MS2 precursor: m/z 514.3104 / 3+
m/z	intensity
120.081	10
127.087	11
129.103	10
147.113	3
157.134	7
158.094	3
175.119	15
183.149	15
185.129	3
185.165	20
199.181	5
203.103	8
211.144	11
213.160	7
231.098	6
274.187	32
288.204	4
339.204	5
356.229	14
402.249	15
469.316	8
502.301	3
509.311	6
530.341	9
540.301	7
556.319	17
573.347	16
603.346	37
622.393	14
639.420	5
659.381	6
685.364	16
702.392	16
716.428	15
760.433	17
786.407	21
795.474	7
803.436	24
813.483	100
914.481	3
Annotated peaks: 175.119 (y1) | 288.204 (y2) | 685.364 (b6) | 786.407 (b7) | 158.094 (y1-NH3)
Leading candidate: EAE[Carbamidomethyl]KLGTRVVLLR
Confidence: speculative, 15%
Alternative assignments: E[Carbamidomethyl]AEKLGTRVVLLR [speculative, 10%]; [Carbamidomethyl]-EAEKLGTRVVLLR [speculative, 5%]
The fragments leave the site open.

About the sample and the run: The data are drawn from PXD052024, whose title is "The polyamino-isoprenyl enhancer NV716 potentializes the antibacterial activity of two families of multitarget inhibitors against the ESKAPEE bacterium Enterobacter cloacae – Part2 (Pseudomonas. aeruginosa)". The origin of the sample is Pseudomonas aeruginosa BWHPSA046. Recorded for this sample: strain: PAO1; material: total cell lysate; extract: streptavidin enrichment of desthiobiotin-clicked proteins. The digestion used trypsin. Measurements were performed with Q Exactive Plus as the instrument. Where isotope peaks gave a fragment's charge, it was converted to its singly charged m/z.